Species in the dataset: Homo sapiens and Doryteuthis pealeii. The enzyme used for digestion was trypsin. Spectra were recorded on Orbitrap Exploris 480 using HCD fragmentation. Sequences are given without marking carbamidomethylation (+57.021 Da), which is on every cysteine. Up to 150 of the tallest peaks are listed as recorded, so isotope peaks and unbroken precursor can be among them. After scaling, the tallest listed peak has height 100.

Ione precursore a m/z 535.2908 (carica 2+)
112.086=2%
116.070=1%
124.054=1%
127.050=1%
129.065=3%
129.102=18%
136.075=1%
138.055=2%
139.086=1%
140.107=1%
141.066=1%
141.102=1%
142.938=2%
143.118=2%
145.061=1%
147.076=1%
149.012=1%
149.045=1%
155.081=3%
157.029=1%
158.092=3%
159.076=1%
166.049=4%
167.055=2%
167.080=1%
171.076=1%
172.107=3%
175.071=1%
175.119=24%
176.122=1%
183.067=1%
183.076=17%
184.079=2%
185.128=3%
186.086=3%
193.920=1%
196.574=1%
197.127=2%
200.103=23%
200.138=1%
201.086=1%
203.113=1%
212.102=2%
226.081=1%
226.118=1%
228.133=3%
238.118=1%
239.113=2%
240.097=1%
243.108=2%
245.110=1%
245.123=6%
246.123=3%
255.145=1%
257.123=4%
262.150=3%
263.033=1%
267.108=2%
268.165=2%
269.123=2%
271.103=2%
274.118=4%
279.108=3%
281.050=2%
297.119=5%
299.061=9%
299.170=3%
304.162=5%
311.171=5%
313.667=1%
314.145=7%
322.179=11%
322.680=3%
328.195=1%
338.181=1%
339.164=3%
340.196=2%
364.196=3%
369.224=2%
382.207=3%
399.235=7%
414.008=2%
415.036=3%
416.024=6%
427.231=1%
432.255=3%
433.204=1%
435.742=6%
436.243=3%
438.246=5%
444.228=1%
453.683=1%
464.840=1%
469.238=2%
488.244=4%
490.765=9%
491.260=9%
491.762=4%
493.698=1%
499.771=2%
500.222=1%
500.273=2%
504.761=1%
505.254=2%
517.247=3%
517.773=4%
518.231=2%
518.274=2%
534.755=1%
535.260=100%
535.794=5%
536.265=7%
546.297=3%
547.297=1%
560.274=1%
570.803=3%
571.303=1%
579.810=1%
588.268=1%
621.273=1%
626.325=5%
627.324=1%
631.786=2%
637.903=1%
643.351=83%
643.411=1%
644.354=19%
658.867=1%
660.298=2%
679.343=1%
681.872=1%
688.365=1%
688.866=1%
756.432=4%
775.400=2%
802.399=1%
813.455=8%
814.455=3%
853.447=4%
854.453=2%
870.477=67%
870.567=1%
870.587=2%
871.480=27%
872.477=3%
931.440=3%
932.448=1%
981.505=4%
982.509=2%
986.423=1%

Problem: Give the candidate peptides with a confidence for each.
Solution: AQGGIPNKER
Certainty: 99%

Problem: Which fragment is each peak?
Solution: 112.09 [Imm-R-NH3], 158.09 [y1-NH3], 172.11 [a2], 175.12 [y1], 176.12 [y1+i], 183.08 [b2-NH3], 184.08 [b2-NH3+i], 186.09 [QG internal], 200.10 [b2], 212.10 [PN internal], 228.13 [GGI internal], 239.11 [b3-H2O], 240.10 [b3-NH3], 243.11 [QGG internal], 257.12 [b3], 268.17 [GIP internal], 297.12 [b4-NH3], 304.16 [y2], 313.67 [y5-NH3²⁺], 314.15 [b4], 322.18 [y5²⁺], 322.68 [y5²⁺+i], 340.20 [PNK internal], 382.21 [GIPN internal], 399.24 [a5], 427.23 [b5], 432.26 [y3], 435.74 [y8²⁺], 436.24 [y8²⁺+i], 469.24 [PNKE internal], 490.77 [y9-H2O²⁺], 491.26 [y9-NH3²⁺], 491.76 [y9-NH3²⁺+i], 499.77 [y9²⁺], 500.27 [y9²⁺+i], 546.30 [y4], 547.30 [y4+i], 626.33 [y5-NH3], 627.32 [y5-NH3+i], 643.35 [y5], 644.35 [y5+i], 756.43 [y6], 813.46 [y7], 814.46 [y7+i], 853.45 [y8-NH3], 854.45 [y8-NH3+i], 870.48 [y8], 871.48 [y8+i], 872.48 [y8+2i], 981.51 [y9-NH3], 982.51 [y9-NH3+i]

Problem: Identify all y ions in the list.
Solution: y1, y2, y3, y4, y5, y6, y7, y8 and y9.

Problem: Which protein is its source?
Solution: Sec1-like protein (O62547, Doryteuthis pealeii), residues 159 to 168.